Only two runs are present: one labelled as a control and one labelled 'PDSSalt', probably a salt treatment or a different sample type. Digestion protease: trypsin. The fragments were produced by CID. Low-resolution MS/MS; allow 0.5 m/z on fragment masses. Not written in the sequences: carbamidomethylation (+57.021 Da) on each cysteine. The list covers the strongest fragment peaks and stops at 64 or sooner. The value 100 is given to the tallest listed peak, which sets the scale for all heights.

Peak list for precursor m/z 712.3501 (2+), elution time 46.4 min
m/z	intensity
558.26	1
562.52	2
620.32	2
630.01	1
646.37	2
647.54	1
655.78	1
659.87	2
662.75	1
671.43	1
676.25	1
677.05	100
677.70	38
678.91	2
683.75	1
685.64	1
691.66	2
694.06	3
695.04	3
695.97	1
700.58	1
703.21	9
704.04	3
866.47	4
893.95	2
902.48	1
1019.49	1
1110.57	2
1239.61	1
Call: ALEDEYGSAEIVK (prob. 99%)
Formula: C62H98N14O24
Theoretical neutral mass: 1422.6878 Da
Precursor mass error: -1.5 ppm
Intensity explained: 54%
Backbone bonds with an ion: 2 of 12
Precursor neutral mass: 1422.686 Da
Residues whose order the peaks leave open: L2-E5, Y6-K13
Peaks accounted for: {"677.05": "y12++", "866.47": "y8"}